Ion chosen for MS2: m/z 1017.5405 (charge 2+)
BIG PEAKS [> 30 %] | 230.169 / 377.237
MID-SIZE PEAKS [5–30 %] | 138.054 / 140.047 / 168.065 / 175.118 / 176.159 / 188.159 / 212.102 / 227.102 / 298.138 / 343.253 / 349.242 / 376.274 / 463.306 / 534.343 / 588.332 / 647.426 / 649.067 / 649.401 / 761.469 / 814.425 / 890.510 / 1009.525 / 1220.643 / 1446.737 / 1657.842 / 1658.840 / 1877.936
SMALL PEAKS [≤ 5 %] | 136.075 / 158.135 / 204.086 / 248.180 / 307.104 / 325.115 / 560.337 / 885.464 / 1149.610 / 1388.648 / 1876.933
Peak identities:
376.274	y1 +K[+229.1629]
463.306	y2 +S
534.343	y3 +A
647.426	y4 +I
761.469	y5 +N
890.510	y6 +E
1149.610	y8 +MQ
1220.643	y9 +A
1446.737	y11 +PE
1657.842	y13 +PN
377.237	b1 +[+229.1629]-F
588.332	b3 +PN
814.425	b5 +PE
885.464	b6 +A
349.242	a1
560.337	a3
212.102	int(PN)
227.102	int(PE)
298.138	int(PEA)
230.169	intact tag
Interpretation: [+229.1629]-FPNPEAMQENIASK[+229.1629]
Confidence: almost certain
Mods: a TMT 6/10/11-plex tag on the N-terminus and a TMT 6/10/11-plex tag on K14
Formula: C84[13C]8H146N20[15N]2O27S
Monoisotopic mass: 2033.0658 Da
Bonds covered: 10 of 13
From protein: Glucosidase II subunit alpha (NEMVEDRAFT_v1g238696, A7RJ81)
Observed mass: 2033.066 Da
Residues whose order the peaks leave open: P2-N3, P4-E5, M7-Q8

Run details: The sample is from Nematostella vectensis. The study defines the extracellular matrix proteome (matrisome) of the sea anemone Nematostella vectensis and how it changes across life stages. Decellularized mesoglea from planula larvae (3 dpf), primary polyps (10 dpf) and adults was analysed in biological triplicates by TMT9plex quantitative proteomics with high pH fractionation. The proteins underwent trypsin digestion. Measured on Q Exactive.